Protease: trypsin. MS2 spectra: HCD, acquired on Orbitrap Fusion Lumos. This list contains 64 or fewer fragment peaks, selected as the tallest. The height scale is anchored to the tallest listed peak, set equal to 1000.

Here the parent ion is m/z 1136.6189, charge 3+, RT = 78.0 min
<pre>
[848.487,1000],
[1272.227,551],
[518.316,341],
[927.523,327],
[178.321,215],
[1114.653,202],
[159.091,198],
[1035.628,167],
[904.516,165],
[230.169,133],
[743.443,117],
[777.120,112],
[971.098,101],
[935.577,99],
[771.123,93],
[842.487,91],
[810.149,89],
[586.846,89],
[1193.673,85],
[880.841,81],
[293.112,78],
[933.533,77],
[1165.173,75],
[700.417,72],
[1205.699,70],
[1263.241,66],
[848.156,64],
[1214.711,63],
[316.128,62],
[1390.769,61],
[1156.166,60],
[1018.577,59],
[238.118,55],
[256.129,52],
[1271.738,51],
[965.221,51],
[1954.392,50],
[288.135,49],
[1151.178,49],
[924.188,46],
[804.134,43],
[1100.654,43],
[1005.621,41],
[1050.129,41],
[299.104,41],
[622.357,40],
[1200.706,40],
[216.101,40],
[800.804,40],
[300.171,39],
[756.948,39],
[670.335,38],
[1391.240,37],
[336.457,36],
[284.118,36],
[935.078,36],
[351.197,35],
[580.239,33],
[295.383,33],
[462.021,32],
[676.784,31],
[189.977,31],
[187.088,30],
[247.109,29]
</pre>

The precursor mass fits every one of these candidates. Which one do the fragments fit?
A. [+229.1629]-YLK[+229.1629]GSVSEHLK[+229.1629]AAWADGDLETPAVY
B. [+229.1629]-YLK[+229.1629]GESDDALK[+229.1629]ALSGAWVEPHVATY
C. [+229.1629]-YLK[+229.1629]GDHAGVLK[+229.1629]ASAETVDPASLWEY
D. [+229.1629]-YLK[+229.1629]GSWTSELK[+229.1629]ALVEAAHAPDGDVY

(C)
Matching b and y ions: 1 for A, 0 for B, 13 for C and 0 for D.

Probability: 99%
Annotated peaks:
1272.227 → b18^2
518.316 → b5^2
1114.653 → b15^2
159.091 → imm(W)
1035.628 → b5
230.169 → intact tag
971.098 → b12^2
935.577 → b11^2
586.846 → b6^2
293.112 → y2-H2O
1165.173 → b16^2
700.417 → b9^2
1205.699 → b17-H2O^2
1263.241 → b18-H2O^2
1214.711 → b17^2
1390.769 → b21-H2O^2
1156.166 → b16-H2O^2
238.118 → int PAS-H2O
256.129 → int PAS
1005.621 → b13-H2O^2
1050.129 → b14^2
622.357 → b7^2
756.948 → b10^2